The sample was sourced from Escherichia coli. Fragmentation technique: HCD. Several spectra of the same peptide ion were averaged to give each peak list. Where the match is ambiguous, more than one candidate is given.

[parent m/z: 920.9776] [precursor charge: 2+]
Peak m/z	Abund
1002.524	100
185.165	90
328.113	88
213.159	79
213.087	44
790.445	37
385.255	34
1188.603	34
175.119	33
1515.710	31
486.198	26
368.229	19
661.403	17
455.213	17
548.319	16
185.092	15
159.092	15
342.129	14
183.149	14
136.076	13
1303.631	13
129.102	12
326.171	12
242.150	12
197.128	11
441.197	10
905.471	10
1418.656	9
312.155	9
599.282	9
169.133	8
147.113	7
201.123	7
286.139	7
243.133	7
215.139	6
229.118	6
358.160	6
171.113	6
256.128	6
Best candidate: LVLPDDWPDELYPLR (confidence 0.99)
Modifications: none | Bond coverage: 12 of 14 | From protein: Formate hydrogenlyase subunit 5 (hycE, P16431) | Residues: 135-149 | Organism: Escherichia coli | Order not shown by the fragments: L1-V2, P13-L14
Peak annotations:
| m/z | ion |
|---|---|
| 175.119 | y1+ |
| 385.255 | y3+ |
| 548.319 | y4+ |
| 661.403 | y5+ |
| 790.445 | y6+ |
| 905.471 | y7+ |
| 1002.524 | y8+ |
| 1188.603 | y9+ |
| 1303.631 | y10+ |
| 1418.656 | y11+ |
| 1515.710 | y12+ |
| 213.159 | b2+ |
| 368.229 | y3-NH3+ |
| 185.165 | a2+ |
| 185.092 | int(PD-CO) |
| 213.087 | int(PD) |
| 215.139 | int(EL-CO) |
| 243.133 | int(EL) |
| 326.171 | int(LPD) |
| 328.113 | int(PDD) |
| 342.129 | int(PDE) |
| 358.160 | int(DEL) |
| 441.197 | int(LPDD) |
| 455.213 | int(PDEL) |
| 136.076 | imm(Y) |
| 159.092 | imm(W) |